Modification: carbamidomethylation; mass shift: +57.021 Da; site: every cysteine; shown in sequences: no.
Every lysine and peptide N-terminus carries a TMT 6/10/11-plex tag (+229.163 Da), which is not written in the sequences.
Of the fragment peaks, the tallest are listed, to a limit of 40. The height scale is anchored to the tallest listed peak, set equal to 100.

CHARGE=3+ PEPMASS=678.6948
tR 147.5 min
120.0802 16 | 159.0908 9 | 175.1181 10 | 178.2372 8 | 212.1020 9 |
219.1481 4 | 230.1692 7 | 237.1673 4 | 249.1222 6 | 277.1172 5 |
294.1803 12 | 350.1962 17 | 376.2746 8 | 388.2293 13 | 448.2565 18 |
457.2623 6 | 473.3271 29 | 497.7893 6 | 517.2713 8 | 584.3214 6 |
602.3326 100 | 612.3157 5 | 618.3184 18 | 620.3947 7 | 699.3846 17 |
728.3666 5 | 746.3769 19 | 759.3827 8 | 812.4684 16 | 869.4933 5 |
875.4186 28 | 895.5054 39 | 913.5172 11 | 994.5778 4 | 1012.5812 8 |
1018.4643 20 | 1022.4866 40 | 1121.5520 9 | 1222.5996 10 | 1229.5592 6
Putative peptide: GISDPLTVFEQTEAAAR
Posterior probability: 99%
Mods: only the fixed ones
Precursor mass error: -0.3 ppm
Explained intensity: 69%
Backbone bonds with an ion: 11 of 16
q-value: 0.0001
From protein: Alkylglycerone-phosphate synthase (AGPS, A0ABI7ZJ06)
Protein positions: 656-672
Organism: Felis catus
Observed mass: 2033.063 Da
Order taken from the database: G1-D4
Ions assigned:
120.0802  immonium F
175.1181  y(1)
230.1692  cleaved tag
249.1222  internal FE-CO
277.1172  internal FE
388.2293  y(4)
517.2713  y(5)
584.3214  b(4)-H2O
602.3326  b(4)
618.3184  y(6)
699.3846  b(5)
728.3666  y(7)-H2O
746.3769  y(7)
812.4684  b(6)
875.4186  y(8)
895.5054  b(7)-H2O
913.5172  b(7)
994.5778  b(8)-H2O
1012.5812  b(8)
1022.4866  y(9)
1121.5520  y(10)
1222.5996  y(11)

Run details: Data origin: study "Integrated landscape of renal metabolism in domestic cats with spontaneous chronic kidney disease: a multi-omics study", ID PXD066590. Sample origin: Felis catus. Conditions of this sample: material: kidney cortex. Proteins were subjected to digestion with trypsin. MS/MS acquired on Orbitrap Fusion Lumos.